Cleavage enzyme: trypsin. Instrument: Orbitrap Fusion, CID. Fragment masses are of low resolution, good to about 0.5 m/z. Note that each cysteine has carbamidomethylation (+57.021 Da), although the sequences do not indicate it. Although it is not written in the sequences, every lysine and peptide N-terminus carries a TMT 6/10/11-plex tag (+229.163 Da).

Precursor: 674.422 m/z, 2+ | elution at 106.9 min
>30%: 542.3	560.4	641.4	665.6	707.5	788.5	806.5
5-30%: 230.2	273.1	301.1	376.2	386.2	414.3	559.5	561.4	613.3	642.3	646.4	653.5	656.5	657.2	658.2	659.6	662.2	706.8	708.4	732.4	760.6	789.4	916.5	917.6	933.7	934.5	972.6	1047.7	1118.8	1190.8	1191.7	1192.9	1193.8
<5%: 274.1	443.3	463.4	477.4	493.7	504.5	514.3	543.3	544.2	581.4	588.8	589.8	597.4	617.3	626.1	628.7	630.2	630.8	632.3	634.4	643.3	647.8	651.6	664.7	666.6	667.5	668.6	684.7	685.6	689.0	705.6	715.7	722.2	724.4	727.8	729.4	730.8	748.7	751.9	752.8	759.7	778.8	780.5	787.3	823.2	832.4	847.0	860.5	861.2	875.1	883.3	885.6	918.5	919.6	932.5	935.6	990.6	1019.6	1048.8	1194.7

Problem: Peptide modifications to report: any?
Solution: No, none.

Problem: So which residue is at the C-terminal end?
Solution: Lysine, i.e. K.

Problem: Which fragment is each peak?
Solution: 301.1 -> b1; 376.2 -> y1; 386.2 -> a2; 414.3 -> b2; 463.4 -> y2; 514.3 -> a3; 542.3 -> b3; 560.4 -> y3; 561.4 -> y3 iso1; 641.4 -> b4; 642.3 -> b4 iso1; 665.6 -> prec-H2O^2+; 707.5 -> y4; 708.4 -> y4 iso1; 788.5 -> b5; 789.4 -> b5 iso1; 806.5 -> y5; 885.6 -> b6; 916.5 -> y6-H2O; 917.6 -> y6-NH3; 918.5 -> y6-NH3 iso1; 934.5 -> y6; 935.6 -> y6 iso1; 972.6 -> b7; 1047.7 -> y7; 1048.8 -> y7 iso1

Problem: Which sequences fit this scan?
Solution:
1) ALQVFPSK | 0.99

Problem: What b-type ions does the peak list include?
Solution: b1, b2, b3, b4, b5, b6 and b7.

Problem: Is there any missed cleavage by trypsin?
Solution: Missed sites: 0.

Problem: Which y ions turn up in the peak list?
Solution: y1, y2, y3, y4, y5, y6 and y7.